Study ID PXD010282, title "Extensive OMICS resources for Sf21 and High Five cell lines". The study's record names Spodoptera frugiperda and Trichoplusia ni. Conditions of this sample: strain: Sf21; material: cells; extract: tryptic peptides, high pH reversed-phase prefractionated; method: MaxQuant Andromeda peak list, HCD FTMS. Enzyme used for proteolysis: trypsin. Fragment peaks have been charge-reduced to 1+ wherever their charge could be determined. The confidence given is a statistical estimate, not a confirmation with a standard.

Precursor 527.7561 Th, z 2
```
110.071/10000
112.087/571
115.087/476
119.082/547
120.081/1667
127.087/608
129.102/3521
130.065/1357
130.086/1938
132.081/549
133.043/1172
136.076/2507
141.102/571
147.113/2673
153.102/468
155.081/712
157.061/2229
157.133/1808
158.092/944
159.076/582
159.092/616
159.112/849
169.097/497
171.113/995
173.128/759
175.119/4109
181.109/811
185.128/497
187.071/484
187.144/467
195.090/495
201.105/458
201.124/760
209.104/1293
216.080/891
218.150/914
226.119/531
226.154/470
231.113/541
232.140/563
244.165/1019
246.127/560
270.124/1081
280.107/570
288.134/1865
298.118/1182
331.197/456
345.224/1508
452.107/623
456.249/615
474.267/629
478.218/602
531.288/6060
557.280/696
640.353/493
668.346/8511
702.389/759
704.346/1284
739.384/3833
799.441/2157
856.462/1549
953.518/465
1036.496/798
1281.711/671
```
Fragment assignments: H immonium = 110.071, y6 = 668.346, y5 = 531.288, y1 = 175.119, y7 = 739.384, a2 = 288.134, y3 = 345.224, internal-AH = 209.104, b2-18 = 298.118, internal-LG = 171.113, y1-17 = 158.092, internal-AH-28 = 181.109, y4 = 474.267, W immonium = 159.092, internal-GE-28 = 159.076, R-17 immonium = 112.087, y2 = 232.140, internal-HG = 195.090, internal-GE = 187.071
Peptide call: EWAHGELGR
Confidence: 99%
Modifications: none
Molecular formula: C46H67N15O14
Calculated mass: 1053.4992 Da
Mass error: -1.5 ppm
Share of listed intensity explained: 50%